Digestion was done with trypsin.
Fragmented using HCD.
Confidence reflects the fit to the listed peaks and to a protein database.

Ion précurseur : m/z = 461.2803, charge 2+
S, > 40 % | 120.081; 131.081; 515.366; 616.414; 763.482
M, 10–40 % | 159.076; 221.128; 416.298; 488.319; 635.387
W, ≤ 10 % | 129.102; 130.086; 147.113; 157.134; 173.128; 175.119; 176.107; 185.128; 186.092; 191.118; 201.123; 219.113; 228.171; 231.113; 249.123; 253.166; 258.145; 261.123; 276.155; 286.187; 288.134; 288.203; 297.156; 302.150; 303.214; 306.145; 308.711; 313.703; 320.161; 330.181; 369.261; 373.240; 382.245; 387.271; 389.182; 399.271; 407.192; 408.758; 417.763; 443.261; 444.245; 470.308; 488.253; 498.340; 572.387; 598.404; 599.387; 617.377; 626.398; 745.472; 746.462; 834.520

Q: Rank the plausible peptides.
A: SAFTVIRK (prob. 99%)

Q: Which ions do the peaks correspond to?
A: 147.11 [y1]; 303.21 [y2]; 416.30 [y3]; 515.37 [y4]; 616.41 [y5]; 308.71 [y5++]; 763.48 [y6]; 382.25 [y6++]; 834.52 [y7]; 417.76 [y7++]; 159.08 [b2]; 306.15 [b3]; 407.19 [b4]; 129.10 [y1-H2O]; 130.09 [y1-NH3]; 286.19 [y2-NH3]; 399.27 [y3-NH3]; 498.34 [y4-NH3]; 598.40 [y5-H2O]; 599.39 [y5-NH3]; 745.47 [y6-H2O]; 746.46 [y6-NH3]; 373.24 [y6-H2O++]; 408.76 [y7-H2O++]; 288.13 [b3-H2O]; 389.18 [b4-H2O]; 488.25 [b5-H2O]; 131.08 [a2]; 173.13 [int. TV-CO]; 191.12 [int. AF-CO]; 201.12 [int. TV]; 219.11 [int. AF]; 221.13 [int. FT-CO]; 231.11 [int. FT-H2O]; 249.12 [int. FT]; 302.15 [int. AFT-H2O]; 320.16 [int. AFT]; 369.26 [int. VIR]; 470.31 [int. TVIR]; 120.08 [imm(F)]

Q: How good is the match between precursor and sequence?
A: +1.8 ppm, based on a calculated m/z of 461.2795.

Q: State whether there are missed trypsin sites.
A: After R7; 1 in total.

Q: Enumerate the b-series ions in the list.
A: b2, b3 and b4.

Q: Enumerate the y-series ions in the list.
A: y1, y2, y3, y4, y5, y6 and y7.